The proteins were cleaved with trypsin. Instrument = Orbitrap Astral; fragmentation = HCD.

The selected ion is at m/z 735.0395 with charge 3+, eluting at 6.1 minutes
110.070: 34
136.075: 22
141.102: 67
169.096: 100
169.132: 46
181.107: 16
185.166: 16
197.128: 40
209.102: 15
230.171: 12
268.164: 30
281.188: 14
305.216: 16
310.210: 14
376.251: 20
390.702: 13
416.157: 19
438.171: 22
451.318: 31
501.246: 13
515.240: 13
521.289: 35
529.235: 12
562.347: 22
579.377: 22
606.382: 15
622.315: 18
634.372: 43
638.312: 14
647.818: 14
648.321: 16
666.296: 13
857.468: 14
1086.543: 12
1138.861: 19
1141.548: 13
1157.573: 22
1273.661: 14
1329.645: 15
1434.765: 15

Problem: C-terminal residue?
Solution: Lysine (K).

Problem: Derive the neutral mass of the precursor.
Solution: M = (m/z − 1.00728) × 3 = 2202.097 Da.

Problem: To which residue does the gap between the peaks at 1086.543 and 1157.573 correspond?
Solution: Between the peaks lies a gap of 71.030, matching alanine (A), for which the residue mass is 71.037.

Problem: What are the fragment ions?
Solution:
ion	m/z
y(1)	451.32
y(2)	579.38
y(4)	857.47
y(6)	1086.54
y(7)	1157.57
y(8)²⁺	647.82
b(2)	169.10
b(3)	268.16
y(2)-NH3	562.35
a(2)	141.10
internal PV-CO	169.13
internal HA-CO	181.11
internal PV	197.13
internal HA	209.10
internal PVI	310.21
internal WDN	416.16
internal HAND	438.17
internal IWDN	529.24
immonium H	110.07
immonium Y	136.08
whole tag	305.22
y(8)²⁺ iso1	648.32

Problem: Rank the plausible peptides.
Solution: APVIWDNIHANDYDQK(tmtpro)
Confidence in the match: 99%

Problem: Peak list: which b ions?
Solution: b2 and b3.